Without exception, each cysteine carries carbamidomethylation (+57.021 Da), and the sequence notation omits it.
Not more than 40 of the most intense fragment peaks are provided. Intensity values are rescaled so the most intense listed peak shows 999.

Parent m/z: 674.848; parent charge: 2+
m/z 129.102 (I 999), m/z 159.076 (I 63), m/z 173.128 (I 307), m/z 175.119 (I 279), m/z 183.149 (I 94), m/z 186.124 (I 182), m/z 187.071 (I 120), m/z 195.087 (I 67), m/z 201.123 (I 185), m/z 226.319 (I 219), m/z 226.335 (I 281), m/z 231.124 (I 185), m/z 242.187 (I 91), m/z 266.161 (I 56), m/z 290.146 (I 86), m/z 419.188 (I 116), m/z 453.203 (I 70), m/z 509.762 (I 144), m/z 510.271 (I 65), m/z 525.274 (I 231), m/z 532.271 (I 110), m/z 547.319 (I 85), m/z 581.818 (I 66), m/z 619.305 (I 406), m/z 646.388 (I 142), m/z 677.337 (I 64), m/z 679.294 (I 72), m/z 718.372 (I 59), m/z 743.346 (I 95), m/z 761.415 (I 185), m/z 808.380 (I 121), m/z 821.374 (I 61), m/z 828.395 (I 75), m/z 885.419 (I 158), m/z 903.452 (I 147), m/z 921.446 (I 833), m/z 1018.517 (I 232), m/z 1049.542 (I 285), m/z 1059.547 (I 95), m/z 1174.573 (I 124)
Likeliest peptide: DALKCDVTSALR
Estimated confidence: confident
Chemical formula: C55H97N17O20S; Matched intensity: 35%; Cleavages seen: 7 of 11; Protein match: Neurofilament heavy polypeptide (Nefh, P16884); Location: 257-268; Taxon: Rattus norvegicus; Order not shown by the fragments: D1-A2, T8-L11
Annotation: 159.076 (a2), 175.119 (y1), 187.071 (b2), 525.274 (y9(2+)), 547.319 (y5), 581.818 (y10(2+)), 646.388 (y6), 761.415 (y7), 885.419 (b8-18), 921.446 (y8), 1049.542 (y9), 1174.573 (b11)

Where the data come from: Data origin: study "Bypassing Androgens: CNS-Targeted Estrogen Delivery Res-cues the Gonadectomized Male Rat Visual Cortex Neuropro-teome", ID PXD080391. Origin (species): Rattus norvegicus. Sample conditions: strain: Brown Norway; material: visual cortex; treatment: orchiectomy. Digested with trypsin. Analysis was carried out on Orbitrap Exploris 480.